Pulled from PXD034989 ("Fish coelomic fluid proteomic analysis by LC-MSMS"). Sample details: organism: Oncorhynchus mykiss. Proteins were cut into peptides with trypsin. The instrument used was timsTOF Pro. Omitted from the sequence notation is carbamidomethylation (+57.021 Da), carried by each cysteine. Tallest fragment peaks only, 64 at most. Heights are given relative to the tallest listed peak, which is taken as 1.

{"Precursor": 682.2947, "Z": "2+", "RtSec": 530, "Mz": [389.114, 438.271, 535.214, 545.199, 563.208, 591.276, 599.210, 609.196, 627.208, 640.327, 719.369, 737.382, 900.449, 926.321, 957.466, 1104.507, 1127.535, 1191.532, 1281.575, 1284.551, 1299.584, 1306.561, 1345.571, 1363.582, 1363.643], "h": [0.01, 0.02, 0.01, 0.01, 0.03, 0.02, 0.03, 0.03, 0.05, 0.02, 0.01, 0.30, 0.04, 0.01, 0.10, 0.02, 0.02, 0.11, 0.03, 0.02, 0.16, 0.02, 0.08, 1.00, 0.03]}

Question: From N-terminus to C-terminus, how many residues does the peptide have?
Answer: The peptide is 12 residues long.

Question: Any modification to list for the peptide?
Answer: Reportable modification: yes; oxidation on M4.

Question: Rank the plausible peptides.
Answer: GDSM(ox)GYPSDYKK
Chance of being right: 0.99
Alternative assignments: none

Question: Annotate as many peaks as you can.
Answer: b4-H2O at 389.114; y3 at 438.271; b6-CH4SO at 563.208; int. PSDYK at 591.276; a6 at 599.210; b6-H2O at 609.196; b6 at 627.208; y5 at 640.327; y6-H2O at 719.369; y6 at 737.382; y7 at 900.449; b9 at 926.321; y8 at 957.466; y9 at 1104.507; y10-CH4SO at 1127.535; y10 at 1191.532; y11 at 1306.561; prec at 1363.582

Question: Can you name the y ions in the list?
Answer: y3, y5, y6, y7, y8, y9, y10 and y11.

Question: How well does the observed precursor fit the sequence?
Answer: Theoretical m/z 682.2954; mass error -1.0 ppm.

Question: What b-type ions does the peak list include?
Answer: b6 and b9.